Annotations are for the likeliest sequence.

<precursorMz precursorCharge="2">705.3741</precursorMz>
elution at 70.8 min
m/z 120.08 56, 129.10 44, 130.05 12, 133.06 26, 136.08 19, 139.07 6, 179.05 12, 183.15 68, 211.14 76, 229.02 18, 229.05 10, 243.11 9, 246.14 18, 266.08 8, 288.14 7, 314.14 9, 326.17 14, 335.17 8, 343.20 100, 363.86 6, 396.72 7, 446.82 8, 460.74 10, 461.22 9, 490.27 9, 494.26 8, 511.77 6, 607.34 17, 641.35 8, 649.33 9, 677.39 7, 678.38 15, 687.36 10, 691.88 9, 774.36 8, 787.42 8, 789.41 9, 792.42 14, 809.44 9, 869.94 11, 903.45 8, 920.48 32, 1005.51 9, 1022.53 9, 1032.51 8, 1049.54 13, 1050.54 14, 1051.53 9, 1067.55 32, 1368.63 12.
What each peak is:
120.08 → immonium F
133.06 → y1
136.08 → immonium Y
183.15 → internal PL-CO
211.14 → internal PL
243.11 → internal NQ
246.14 → y2
314.14 → internal ANQ
326.17 → y3-NH3
343.20 → y3
396.72 → b7++
460.74 → b8++
490.27 → y4
494.26 → b4
607.34 → b5
678.38 → b6
792.42 → b7
920.48 → b8
1049.54 → b9-H2O
1050.54 → b9-H2O isotope
1067.55 → b9
Peptide call: KTYTIANQFPLN - 0.99
PTMs: none
Explained intensity: 65%
Backbone bonds with an ion: 8 of 11
From protein: Phenylalanine--tRNA ligase beta subunit (FARSB, Q9NSD9)
Position in protein: 383-394
Organism: Homo sapiens
Measured neutral mass: 1408.734 Da

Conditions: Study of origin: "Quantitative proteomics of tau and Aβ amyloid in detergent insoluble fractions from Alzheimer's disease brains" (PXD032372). The sample was prepared from Homo sapiens. Experimental condition: material: frontal cortex; clinical group: Alzheimer's disease. Proteolysis: Lys-N. Spectra from Orbitrap Eclipse, fragmentation method HCD.